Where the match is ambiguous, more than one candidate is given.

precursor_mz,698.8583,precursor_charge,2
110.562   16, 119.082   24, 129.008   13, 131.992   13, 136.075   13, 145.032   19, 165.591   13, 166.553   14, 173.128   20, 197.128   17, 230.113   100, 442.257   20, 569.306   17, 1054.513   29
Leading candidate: TQLPSAETFQFK
ID confidence: fairly high
Calculated mass: 1395.7034 Da
Precursor mass error: -1.0 ppm
Species: Sparus aurata
Order taken from the database: T1-Q2, P4-T8, F9-K12
Peak assignments:
110.562   16 (?), 119.082   24 (?), 129.008   13 (?), 131.992   13 (?), 136.075   13 (?), 145.032   19 (?), 165.591   13 (?), 166.553   14 (?), 173.128   20 (?), 197.128   17 (?), 230.113   100 (b2), 442.257   20 (?), 569.306   17 (y4), 1054.513   29 (y9)

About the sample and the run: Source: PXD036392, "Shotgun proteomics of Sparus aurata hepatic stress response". The sample was taken from Sparus aurata. Label-free shotgun proteomics of gilthead seabream liver to characterise the hepatic stress response. Three separate trials (overcrowding, repeated net handling with air exposure, and hypoxia) each compared a control group with a challenged group in triplicate tanks, with two fish sampled per tank. Conditions of this sample: material: liver; trial: net handling; time: 45 days. Digest: trypsin. For these measurements the instrument was Q Exactive.